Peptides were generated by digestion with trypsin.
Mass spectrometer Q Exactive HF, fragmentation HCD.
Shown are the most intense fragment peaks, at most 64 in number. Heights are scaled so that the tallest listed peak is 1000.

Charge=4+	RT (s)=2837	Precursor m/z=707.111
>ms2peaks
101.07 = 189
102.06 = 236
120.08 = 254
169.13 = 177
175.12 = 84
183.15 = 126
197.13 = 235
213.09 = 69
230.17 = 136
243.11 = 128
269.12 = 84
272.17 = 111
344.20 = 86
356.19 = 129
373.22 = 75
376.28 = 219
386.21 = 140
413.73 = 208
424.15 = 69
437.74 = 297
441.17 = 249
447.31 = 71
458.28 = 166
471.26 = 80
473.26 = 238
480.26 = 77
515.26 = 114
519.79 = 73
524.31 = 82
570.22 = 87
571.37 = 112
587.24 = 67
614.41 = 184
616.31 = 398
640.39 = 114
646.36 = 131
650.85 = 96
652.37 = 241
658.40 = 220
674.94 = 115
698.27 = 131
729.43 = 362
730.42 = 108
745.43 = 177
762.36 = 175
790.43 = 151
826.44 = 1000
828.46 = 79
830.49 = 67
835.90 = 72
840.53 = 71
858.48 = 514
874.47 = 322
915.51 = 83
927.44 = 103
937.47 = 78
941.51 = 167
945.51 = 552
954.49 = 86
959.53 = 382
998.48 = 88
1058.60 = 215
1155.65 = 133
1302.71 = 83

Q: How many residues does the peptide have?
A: Peptide length = 24 residues.

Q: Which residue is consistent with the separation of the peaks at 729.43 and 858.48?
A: The observed gap, 129.05, agrees with the residue mass of glutamate (E), 129.04.

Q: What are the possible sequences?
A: [TMT6plex]-LDLSAETPVFPGNGDEQPLTENPR
Probability correct: 0.99
Other candidates: none in contention

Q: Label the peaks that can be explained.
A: 175.12 -> y1+; 272.17 -> y2+; 386.21 -> y3+; 515.26 -> y4+; 616.31 -> y5+; 826.44 -> y7+; 413.73 -> y7++; 954.49 -> y8+; 762.36 -> y14++; 835.90 -> y15++; 458.28 -> b2+; 571.37 -> b3+; 658.40 -> b4+; 729.43 -> b5+; 858.48 -> b6+; 959.53 -> b7+; 1155.65 -> b9+; 1302.71 -> b10+; 356.19 -> y6-H2O++; 937.47 -> y8-NH3+; 640.39 -> b4-H2O+; 941.51 -> b7-H2O+; 830.49 -> a6+; 169.13 -> internal PV-CO; 197.13 -> internal PV; 269.12 -> internal PGN; 344.20 -> internal PVF; 441.17 -> internal PGNGD; 570.22 -> internal PGNGDE; 101.07 -> Q immonium; 102.06 -> E immonium; 120.08 -> F immonium; 230.17 -> tag ion

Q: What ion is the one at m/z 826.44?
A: Ion: y7+. m/z: 826.44. Corresponds to the last 7 residues (PLTENPR), charge 1+.